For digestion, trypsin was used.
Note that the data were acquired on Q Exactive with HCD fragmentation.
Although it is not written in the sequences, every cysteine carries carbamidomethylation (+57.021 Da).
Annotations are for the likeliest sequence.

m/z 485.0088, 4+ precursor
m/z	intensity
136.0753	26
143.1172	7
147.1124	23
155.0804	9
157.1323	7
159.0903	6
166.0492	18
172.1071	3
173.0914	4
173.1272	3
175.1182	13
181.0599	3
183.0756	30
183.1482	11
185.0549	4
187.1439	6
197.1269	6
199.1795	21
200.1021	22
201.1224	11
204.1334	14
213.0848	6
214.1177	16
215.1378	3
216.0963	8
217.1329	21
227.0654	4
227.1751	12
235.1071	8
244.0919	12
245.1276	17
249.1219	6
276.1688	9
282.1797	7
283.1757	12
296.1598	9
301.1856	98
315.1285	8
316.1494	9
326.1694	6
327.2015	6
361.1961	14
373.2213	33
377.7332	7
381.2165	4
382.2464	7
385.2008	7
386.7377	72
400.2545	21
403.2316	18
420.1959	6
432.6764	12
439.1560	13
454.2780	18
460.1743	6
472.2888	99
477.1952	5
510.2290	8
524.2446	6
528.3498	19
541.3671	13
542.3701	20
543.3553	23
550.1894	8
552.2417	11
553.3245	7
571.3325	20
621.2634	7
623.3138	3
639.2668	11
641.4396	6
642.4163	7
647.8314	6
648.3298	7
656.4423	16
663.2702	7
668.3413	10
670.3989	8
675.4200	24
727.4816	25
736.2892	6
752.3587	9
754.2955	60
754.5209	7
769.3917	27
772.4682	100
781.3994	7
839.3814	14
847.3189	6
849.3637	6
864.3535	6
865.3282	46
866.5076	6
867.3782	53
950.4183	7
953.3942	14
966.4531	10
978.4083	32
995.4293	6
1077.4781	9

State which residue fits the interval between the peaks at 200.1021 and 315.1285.
Subtraction gives 115.0264, which matches the residue mass of aspartate (D) (115.0269).

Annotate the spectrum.
y_1 (147.1124) | a_2 (172.1071) | b_2-NH3 (183.0756) | b_2 (200.1021) | y_2 (204.1334) | y_3-H2O (283.1757) | y_3 (301.1856) | b_3 (315.1285) | LSD internal (316.1494) | PFK internal (373.2213) | y_4-H2O (382.2464) | y_7^2 (386.7377) | y_4 (400.2545) | DEGH internal (439.1560) | VPFK internal (472.2888) | b_9^2 (477.1952) | y_5 (528.3498) | y_6 (675.4200) | b_14^2 (769.3917) | y_7 (772.4682) | b_9 (953.3942)

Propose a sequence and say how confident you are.
1. AQDEGHLSDIVPFKVPGK	0.99